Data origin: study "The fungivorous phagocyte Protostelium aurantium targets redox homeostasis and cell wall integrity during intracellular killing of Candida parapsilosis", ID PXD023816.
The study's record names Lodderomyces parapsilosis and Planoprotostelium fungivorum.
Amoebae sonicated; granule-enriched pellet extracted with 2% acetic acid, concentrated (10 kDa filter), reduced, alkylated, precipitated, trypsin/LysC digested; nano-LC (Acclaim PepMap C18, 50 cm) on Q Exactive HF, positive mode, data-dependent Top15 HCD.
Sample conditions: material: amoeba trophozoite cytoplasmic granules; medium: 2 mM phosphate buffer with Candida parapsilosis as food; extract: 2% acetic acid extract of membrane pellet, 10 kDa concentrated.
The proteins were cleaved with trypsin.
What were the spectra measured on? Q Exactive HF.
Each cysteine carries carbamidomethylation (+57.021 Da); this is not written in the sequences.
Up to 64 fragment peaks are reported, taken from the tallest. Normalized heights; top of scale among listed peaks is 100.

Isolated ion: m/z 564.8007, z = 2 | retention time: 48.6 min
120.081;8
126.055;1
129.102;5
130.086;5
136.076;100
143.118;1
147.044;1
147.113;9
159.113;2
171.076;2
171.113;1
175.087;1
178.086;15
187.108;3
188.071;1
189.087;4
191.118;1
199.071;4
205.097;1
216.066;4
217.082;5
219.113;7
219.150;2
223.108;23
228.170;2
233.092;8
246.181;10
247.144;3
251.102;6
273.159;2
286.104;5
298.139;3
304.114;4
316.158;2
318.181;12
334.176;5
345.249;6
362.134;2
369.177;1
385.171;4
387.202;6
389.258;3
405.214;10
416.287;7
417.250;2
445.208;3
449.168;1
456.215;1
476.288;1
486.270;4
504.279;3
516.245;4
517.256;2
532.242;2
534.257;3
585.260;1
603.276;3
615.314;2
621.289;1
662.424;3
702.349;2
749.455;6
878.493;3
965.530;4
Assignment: YSESVFAVVK
ID confidence: 0.99
Modifications: none; Molecular formula: C53H81N11O16; Precursor error: +0.5 ppm; Share of listed intensity explained: 78%; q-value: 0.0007
Fragment matches: imm(F) 120.081 | y1-18 129.102 | y1-17 130.086 | imm(Y) 136.076 | internal AV-28 143.118 | y1 147.113 | internal SV-28 159.113 | internal AV 171.113 | internal SV 187.108 | internal SE-28 189.087 | internal FA-28 191.118 | internal SE-18 199.071 | internal SE 217.082 | internal FA 219.113 | internal VF-28 219.150 | a2 223.108 | y2-18 228.170 | b2-18 233.092 | y2 246.181 | internal VF 247.144 | b2 251.102 | internal SES-18 286.104 | internal SES 304.114 | internal VFA 318.181 | internal SVF 334.176 | y3 345.249 | b3-18 362.134 | internal SVFA 405.214 | y4 416.287 | internal VFAV 417.250 | b4-18 449.168 | y6 662.424 | y7 749.455 | y8 878.493 | y9 965.530